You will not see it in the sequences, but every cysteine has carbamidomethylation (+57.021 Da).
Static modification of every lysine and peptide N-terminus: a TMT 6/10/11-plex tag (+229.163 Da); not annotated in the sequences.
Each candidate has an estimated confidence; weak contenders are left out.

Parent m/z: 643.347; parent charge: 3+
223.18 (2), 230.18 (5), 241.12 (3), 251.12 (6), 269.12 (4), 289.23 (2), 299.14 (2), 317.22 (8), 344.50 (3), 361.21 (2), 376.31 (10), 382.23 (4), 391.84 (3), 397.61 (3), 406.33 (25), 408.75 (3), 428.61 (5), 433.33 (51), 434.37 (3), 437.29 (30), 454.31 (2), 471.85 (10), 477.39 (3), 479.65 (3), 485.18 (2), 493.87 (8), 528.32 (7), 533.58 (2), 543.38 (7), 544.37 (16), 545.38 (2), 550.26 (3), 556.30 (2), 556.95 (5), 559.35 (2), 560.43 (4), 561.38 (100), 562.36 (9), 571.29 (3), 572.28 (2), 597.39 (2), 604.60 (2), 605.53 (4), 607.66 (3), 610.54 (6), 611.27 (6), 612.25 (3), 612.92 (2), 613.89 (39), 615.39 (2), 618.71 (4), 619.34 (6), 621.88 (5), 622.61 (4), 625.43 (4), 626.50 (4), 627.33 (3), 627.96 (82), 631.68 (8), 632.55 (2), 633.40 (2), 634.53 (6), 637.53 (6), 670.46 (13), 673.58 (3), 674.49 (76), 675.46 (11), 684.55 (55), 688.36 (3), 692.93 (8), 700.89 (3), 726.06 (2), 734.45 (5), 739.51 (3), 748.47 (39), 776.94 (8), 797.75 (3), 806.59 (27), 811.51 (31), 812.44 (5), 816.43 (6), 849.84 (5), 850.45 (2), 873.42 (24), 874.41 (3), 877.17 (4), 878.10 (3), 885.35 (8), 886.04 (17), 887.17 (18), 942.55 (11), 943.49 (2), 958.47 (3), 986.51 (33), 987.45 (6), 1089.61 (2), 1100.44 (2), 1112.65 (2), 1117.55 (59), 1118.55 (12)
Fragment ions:
m/z 289.23: a(1)
m/z 317.22: b(1)
m/z 376.31: y(1)
m/z 406.33: y(5)++
m/z 433.33: y(2)
m/z 434.37: y(2) 13C
m/z 437.29: b(6)++
m/z 471.85: y(6)++
m/z 493.87: b(7)++
m/z 543.38: y(3)-H2O
m/z 544.37: y(3)-NH3
m/z 545.38: y(3)-NH3 13C
m/z 561.38: y(3)
m/z 562.36: y(3) 13C
m/z 627.96: b(9)++
m/z 674.49: y(4)
m/z 675.46: y(4) 13C
m/z 684.55: b(10)++
m/z 688.36: b(4)
m/z 700.89: y(10)++
m/z 748.47: b(11)++
m/z 776.94: b(12)++
m/z 806.59: y(12)++
m/z 811.51: y(5)
m/z 812.44: y(5) 13C
m/z 816.43: b(5)
m/z 873.42: b(6)
m/z 874.41: b(6) 13C
m/z 942.55: y(6)
m/z 943.49: y(6) 13C
m/z 986.51: b(7)
m/z 987.45: b(7) 13C
m/z 1112.65: y(8)
m/z 1117.55: b(8)
m/z 1118.55: b(8) 13C
Potential peptides: {"SPNCQGLMHLQGK": "almost certain"}
Modifications: only the fixed ones; Matched intensity: 72%; Bond coverage: 11 of 12; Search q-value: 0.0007; Observed mass: 1927.019 Da; Order taken from the database: P2-N3

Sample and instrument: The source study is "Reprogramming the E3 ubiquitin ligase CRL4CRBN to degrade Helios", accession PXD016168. Taxonomy: Homo sapiens. The sample: run type: fraction series; strain: Jurkat; material: cells; health: T-cell acute lymphoblastic leukemia cell line; time: 4 hours; tmt channels: vehicle (DMSO) x3, ALV1 1 µM, ALV2 1 µM; fraction: 6. Cleaved with trypsin. MS2 spectra: CID, acquired on Orbitrap Fusion Lumos. MS2 resolution: low (0.5 m/z tolerance).